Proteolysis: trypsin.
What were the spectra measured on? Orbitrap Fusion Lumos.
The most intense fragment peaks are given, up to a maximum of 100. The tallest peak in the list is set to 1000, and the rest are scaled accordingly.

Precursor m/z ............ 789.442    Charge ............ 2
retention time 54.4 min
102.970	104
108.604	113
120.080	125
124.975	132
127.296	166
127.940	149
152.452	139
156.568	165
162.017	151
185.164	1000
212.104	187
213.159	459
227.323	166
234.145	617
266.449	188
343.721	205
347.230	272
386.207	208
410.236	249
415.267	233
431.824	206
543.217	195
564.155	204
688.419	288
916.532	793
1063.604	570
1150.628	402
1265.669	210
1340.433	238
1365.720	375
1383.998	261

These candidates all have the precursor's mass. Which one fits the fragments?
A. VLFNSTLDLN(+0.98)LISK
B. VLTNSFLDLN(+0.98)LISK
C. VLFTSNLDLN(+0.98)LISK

Select B (VLTNSFLDLN(+0.98)LISK). Count the b and y ions that match: 6 for A, 8 for B and 6 for C.

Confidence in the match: 95%
Fragment matches: 234.15 (y2), 347.23 (y3), 688.42 (y6), 916.53 (y8), 1063.60 (y9), 1150.63 (y10), 1365.72 (y12), 213.16 (b2), 410.24 (b4-18), 185.16 (a2), 120.08 (imm F)